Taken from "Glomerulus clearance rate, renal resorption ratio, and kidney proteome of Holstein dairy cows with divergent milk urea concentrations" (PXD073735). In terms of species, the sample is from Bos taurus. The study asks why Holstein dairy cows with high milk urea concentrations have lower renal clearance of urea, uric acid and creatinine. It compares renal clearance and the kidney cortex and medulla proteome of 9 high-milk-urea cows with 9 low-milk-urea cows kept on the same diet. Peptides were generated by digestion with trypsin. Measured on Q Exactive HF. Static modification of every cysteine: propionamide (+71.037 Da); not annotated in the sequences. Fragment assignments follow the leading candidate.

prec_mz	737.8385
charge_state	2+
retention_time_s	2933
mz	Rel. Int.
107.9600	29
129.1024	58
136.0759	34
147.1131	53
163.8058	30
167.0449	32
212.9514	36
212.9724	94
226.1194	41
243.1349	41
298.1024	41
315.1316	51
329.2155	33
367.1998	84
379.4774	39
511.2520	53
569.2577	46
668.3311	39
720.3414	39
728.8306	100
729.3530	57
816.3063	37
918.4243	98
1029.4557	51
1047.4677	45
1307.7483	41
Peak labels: {"147.1131": "y1 +K", "367.1998": "y3 +GY", "569.2577": "y5 +SD", "668.3311": "y6 +V", "918.4243": "y8 +SY", "1047.4677": "y9 +E", "315.1316": "b3 +QGE", "129.1024": "y1-18", "1029.4557": "y9-18", "298.1024": "b3-17", "728.8306": "prec-18(2+)", "243.1349": "EL internal", "136.0759": "imm(Y)"}
Proposed peptide: QGELESYVSDGYK (confidence 0.99)
Modified residues: none; Chemical formula: C64H95N15O25; Mass error: +0.1 ppm; Organism: Bos taurus; Residues the ladder does not order: Q1-E3, S6-Y7, S9-D10, G11-Y12